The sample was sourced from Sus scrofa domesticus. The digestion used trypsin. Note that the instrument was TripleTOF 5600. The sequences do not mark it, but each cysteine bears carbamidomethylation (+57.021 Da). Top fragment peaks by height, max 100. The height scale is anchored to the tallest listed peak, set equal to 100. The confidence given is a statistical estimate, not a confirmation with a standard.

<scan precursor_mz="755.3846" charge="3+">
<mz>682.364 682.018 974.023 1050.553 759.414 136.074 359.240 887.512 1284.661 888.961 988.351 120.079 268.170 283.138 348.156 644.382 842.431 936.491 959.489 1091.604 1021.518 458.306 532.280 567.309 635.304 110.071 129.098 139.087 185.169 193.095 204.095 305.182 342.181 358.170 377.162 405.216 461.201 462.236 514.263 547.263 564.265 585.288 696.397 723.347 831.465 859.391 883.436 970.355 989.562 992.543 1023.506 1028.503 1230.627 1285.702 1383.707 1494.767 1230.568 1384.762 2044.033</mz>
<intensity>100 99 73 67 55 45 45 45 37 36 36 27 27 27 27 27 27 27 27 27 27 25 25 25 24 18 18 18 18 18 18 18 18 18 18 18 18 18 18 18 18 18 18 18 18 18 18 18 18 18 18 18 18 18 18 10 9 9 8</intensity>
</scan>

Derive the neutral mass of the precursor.
From (m/z − 1.00728) × 3 we get 2263.132 Da.

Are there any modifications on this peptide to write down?
None.

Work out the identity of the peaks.
359.240 -> y3 +IAR, 458.306 -> y4 +V, 644.382 -> y5 +W, 759.414 -> y6 +D, 887.512 -> y7 +K, 1050.553 -> y8 +Y, 1284.661 -> y10 +SF, 888.961 -> y14 2+, 974.023 -> y16 2+ +GI, 2044.033 -> y17 +P, 682.018 -> y17 3+, 1494.767 -> y12-H2O, 936.491 -> y15-H2O 2+, 193.095 -> a2, 514.263 -> DWVI internal, 120.079 -> immonium F, 136.074 -> immonium Y

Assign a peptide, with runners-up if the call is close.
GYPGIYTEVSFYKDWVIAR [99%]